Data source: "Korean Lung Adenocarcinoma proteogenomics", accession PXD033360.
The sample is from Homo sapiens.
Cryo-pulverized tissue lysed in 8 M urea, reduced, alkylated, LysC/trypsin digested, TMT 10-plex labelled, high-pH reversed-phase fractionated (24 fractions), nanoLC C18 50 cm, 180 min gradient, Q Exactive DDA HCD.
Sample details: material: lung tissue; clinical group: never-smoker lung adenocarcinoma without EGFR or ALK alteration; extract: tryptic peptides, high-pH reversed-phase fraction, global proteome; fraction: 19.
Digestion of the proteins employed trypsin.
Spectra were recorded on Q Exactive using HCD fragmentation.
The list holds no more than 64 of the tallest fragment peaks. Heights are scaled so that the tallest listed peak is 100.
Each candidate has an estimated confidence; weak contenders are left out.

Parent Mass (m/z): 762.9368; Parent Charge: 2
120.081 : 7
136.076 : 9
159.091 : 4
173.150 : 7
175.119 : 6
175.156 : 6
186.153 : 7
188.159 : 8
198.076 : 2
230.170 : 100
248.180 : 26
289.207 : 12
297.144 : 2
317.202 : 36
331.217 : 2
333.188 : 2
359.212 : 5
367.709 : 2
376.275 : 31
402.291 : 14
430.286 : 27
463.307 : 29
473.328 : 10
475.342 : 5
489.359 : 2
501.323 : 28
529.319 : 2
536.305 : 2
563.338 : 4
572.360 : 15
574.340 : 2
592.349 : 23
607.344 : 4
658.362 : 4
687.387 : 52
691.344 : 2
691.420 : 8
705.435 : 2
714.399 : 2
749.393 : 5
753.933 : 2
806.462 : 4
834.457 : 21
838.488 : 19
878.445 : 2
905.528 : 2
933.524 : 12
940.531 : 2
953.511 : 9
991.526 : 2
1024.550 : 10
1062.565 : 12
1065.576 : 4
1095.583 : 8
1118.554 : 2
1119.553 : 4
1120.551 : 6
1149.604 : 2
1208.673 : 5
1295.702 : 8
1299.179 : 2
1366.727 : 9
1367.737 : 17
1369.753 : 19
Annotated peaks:
120.08,imm. F
230.17,whole tag
289.21,a1
317.20,b1
376.28,y1
402.29,a2
430.29,b2
463.31,y2
473.33,a3
501.32,b3
572.36,b4
574.34,y3-H2O
592.35,y3
687.39,b5
691.42,y4
753.93,parent-H2O++
806.46,a6
834.46,b6
838.49,y5
905.53,a7
933.52,b7
953.51,y6
1024.55,y7
1062.57,b8
1095.58,y8
1149.60,b9
1208.67,y9
Peptide matches:
1. (tmt)-SLAADFVESK(tmt) 99%
Elemental formula: C63[13C]8H115N13[15N]2O21
Calculated mass: 1523.8601 Da
Bonds covered: 9 of 9
Protein match: Albumin (ALB, P02768)
Specificity: one end was not made by the enzyme
Stretches of unproven order: none